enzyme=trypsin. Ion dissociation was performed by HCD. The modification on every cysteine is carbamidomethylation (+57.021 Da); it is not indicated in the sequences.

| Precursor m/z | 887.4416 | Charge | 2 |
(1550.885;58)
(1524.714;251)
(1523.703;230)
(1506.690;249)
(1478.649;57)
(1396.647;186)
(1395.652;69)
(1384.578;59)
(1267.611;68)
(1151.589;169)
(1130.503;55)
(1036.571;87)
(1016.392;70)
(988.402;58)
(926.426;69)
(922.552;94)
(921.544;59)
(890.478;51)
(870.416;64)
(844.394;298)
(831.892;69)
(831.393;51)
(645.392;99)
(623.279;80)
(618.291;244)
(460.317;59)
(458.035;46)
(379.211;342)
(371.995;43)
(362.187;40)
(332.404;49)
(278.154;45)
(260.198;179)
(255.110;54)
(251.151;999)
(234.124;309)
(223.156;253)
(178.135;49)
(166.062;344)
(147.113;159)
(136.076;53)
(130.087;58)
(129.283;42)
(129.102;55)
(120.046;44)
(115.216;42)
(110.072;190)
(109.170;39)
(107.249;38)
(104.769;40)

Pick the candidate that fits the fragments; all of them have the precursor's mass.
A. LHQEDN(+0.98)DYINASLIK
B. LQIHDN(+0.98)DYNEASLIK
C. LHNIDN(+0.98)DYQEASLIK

It's A: LHQEDN(+0.98)DYINASLIK.

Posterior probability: 0.99
Matched peaks: 110.072 = immonium H, 129.102 = y1-18, 130.087 = y1-17, 136.076 = immonium Y, 147.113 = y1, 223.156 = a2, 251.151 = b2, 260.198 = y2, 362.187 = b3-17, 379.211 = b3, 460.317 = y4, 623.279 = b5, 645.392 = y6, 921.544 = y8, 988.402 = a8, 1016.392 = b8, 1036.571 = y9, 1151.589 = y10, 1384.578 = b12-17, 1395.652 = y12, 1506.690 = y13-17, 1523.703 = y13, 1524.714 = y13 isotope